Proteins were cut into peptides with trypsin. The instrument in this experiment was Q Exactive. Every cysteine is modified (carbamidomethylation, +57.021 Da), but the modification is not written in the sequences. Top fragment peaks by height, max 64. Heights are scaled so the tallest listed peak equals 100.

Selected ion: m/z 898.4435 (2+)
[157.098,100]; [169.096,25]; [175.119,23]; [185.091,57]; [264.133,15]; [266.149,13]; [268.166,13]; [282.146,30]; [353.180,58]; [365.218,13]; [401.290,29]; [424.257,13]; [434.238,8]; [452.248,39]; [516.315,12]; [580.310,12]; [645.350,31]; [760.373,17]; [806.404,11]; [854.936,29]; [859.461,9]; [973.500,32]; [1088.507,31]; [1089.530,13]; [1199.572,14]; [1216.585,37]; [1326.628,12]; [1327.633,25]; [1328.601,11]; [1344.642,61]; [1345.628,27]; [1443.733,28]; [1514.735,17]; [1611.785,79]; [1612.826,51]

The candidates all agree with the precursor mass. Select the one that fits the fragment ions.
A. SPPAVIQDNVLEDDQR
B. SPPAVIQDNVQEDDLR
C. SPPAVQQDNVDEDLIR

Which one? C, SPPAVQQDNVDEDLIR.

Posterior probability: 99%
Fragment matches: 157.098 = a(2); 169.096 = internal PA; 175.119 = y(1); 185.091 = b(2); 264.133 = b(3)-H2O; 266.149 = internal PPA; 268.166 = internal PAV; 282.146 = b(3); 353.180 = b(4); 365.218 = internal PPAV; 401.290 = y(3); 424.257 = a(5); 434.238 = b(5)-H2O; 452.248 = b(5); 516.315 = y(4); 580.310 = b(6); 645.350 = y(5); 760.373 = y(6); 806.404 = y(14) 2+; 854.936 = y(15) 2+; 859.461 = y(7); 973.500 = y(8); 1088.507 = y(9); 1199.572 = y(10)-NH3; 1216.585 = y(10); 1326.628 = y(11)-H2O; 1327.633 = y(11)-NH3; 1344.642 = y(11); 1443.733 = y(12); 1514.735 = y(13); 1611.785 = y(14)